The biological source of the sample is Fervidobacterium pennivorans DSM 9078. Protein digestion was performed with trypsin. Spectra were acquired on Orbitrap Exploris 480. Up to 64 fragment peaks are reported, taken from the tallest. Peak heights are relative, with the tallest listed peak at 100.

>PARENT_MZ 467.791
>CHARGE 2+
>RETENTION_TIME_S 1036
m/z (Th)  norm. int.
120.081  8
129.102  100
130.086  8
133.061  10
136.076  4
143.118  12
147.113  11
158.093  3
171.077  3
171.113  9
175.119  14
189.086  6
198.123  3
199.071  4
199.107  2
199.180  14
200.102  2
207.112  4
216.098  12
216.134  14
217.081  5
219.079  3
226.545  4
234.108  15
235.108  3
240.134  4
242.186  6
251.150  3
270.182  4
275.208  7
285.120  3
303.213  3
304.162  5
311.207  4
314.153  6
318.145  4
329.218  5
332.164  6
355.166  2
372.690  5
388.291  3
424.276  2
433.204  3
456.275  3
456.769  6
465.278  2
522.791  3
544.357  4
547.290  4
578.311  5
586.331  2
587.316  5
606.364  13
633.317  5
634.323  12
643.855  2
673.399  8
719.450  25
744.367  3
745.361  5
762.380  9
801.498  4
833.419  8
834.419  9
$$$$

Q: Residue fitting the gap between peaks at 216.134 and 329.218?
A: It works out to 113.084, which fits leucine or isoleucine (L/I) (residue mass 113.084).

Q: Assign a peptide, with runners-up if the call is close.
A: SKLSMLKK - almost certain, 99%

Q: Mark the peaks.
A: 129.102 -> y1-H2O, 130.086 -> y1-NH3, 147.113 -> y1, 198.123 -> b2-H2O, 199.107 -> b2-NH3, 216.134 -> b2, 275.208 -> y2, 311.207 -> b3-H2O, 314.153 -> int LSM-H2O, 329.218 -> b3, 332.164 -> int LSM, 388.291 -> y3, 424.276 -> y7²⁺, 547.290 -> b5, 606.364 -> y5, 719.450 -> y6

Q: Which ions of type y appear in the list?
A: y1, y2, y3, y5, y6 and y7.

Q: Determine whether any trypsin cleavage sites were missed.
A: The count is 2, after K2 and K7.

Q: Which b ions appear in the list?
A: b2, b3 and b5.